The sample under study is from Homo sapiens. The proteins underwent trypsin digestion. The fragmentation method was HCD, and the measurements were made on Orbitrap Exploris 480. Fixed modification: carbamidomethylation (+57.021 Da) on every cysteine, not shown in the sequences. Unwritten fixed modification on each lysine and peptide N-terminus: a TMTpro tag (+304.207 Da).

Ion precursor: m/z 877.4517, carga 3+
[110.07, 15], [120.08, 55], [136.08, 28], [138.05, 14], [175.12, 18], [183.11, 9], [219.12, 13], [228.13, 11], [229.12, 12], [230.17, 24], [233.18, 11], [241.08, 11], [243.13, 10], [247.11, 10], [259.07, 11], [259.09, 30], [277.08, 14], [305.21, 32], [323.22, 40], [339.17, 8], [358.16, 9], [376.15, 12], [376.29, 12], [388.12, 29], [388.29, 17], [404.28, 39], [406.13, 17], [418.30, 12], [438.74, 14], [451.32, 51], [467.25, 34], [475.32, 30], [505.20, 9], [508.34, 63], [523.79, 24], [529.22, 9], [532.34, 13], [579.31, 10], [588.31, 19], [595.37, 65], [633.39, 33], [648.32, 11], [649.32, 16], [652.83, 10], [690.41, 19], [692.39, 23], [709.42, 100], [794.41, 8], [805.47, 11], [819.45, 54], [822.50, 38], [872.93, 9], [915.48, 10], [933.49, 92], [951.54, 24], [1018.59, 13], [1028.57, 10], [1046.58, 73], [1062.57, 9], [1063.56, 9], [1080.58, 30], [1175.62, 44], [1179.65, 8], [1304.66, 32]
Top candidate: VAGTGEGGLEEM(+15.99)VEELNSGK (99%)
Elemental formula: C98[13C]14H186N24[15N]4O41S
Share of listed intensity explained: 73%
Backbone bonds with an ion: 18 of 19
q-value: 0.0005
Protein: Drebrin-like protein (DBNL, Q9UJU6)
Organism: Homo sapiens
Order not fixed by the main ion series: none
Fragment ions:
m/z 451.32: y1
m/z 508.34: y2
m/z 595.37: y3
m/z 709.42: y4
m/z 822.50: y5
m/z 951.54: y6
m/z 1080.58: y7
m/z 1179.65: y8
m/z 404.28: b1
m/z 475.32: b2
m/z 532.34: b3
m/z 633.39: b4
m/z 690.41: b5
m/z 819.45: b6
m/z 933.49: b8
m/z 1046.58: b9
m/z 1175.62: b10
m/z 1304.66: b11
m/z 692.39: y4-NH3
m/z 805.47: y5-NH3
m/z 1062.57: y7-H2O
m/z 1063.56: y7-NH3
m/z 915.48: b8-H2O
m/z 1028.57: b9-H2O
m/z 376.29: a1
m/z 1018.59: a9
m/z 219.12: internal-M(+15.99)V-CO
m/z 228.13: internal-LN
m/z 229.12: internal-VE
m/z 241.08: internal-EE-H2O
m/z 243.13: internal-LE
m/z 247.11: internal-M(+15.99)V
m/z 259.07: internal-EM(+15.99)-H2O
m/z 259.09: internal-EE
m/z 277.08: internal-EM(+15.99)
m/z 358.16: internal-VEE
m/z 376.15: internal-EM(+15.99)V
m/z 388.12: internal-EEM(+15.99)-H2O
m/z 406.13: internal-EEM(+15.99)
m/z 505.20: internal-EEM(+15.99)V
m/z 305.21: tag ion